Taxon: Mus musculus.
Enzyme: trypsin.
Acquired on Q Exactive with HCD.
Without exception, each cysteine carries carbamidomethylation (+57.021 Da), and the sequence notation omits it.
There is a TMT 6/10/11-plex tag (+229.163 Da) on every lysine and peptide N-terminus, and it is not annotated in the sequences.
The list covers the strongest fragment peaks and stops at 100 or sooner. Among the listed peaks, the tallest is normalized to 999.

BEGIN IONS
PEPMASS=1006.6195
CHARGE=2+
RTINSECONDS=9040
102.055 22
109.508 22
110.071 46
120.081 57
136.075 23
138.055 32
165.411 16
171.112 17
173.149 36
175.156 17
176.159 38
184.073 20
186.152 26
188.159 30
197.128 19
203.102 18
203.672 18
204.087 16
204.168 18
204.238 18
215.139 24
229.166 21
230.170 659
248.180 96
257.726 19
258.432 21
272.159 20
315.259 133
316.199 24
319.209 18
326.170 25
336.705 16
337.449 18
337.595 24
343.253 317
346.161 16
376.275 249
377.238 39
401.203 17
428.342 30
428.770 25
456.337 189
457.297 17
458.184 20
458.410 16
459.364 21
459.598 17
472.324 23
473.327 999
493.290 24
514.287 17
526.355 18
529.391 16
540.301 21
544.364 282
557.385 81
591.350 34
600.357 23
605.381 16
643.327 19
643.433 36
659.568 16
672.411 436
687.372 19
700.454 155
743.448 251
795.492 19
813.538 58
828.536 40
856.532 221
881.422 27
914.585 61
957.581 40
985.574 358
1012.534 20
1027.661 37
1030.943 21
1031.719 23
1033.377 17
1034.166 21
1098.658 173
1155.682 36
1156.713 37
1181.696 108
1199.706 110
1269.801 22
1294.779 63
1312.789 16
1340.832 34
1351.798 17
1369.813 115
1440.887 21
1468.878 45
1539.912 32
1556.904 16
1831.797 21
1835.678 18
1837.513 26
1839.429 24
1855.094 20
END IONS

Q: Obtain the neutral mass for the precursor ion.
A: Result 2011.224 Da; calc: (m/z − 1.00728) × 2.

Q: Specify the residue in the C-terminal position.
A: Lysine, symbol K.

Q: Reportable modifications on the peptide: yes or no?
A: No, none to report.

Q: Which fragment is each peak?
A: y_1 +K at 376.28, y_2 +P at 473.33, y_3 +A at 544.36, y_4 +V at 643.43, y_5 +G at 700.45, y_6 +L at 813.54, y_7 +T at 914.59, y_8 +L at 1027.66, y_9 +E at 1156.71, y_10 +L at 1269.80, y_11 +A at 1340.83, y_13 +TD at 1556.90, b_1 +L at 343.25, b_2 +L at 456.34, b_3 +T at 557.39, b_4 +D at 672.41, b_5 +A at 743.45, b_6 +L at 856.53, b_7 +E at 985.57, b_8 +L at 1098.66, b_9 +T at 1199.71, b_10 +L at 1312.79, b_11 +G at 1369.81, b_12 +V at 1468.88, b_13 +A at 1539.91, y_3-18 at 526.36, b_9-18 at 1181.70, b_10-18 at 1294.78, b_11-18 at 1351.80, a_1 at 315.26, a_2 at 428.34, a_3 at 529.39, a_6 at 828.54, a_7 at 957.58, a_12 at 1440.89, internal LG at 171.11, internal LT-18 at 197.13, internal LT at 215.14, internal TLG at 272.16, internal LTDA at 401.20, imm. E at 102.06, whole tag at 230.17

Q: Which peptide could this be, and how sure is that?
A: LLTDALELTLGVAPK
Estimated confidence: almost certain

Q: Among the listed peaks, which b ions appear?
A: b1, b2, b3, b4, b5, b6, b7, b8, b9, b10, b11, b12 and b13.

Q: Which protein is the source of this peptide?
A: Chaperone Ric-8A (Ric8a, Q3TIR3), residues 191 to 205.

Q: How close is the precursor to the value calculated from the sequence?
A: Taking 1006.6240 as the calculated m/z, the error equals -4.5 ppm.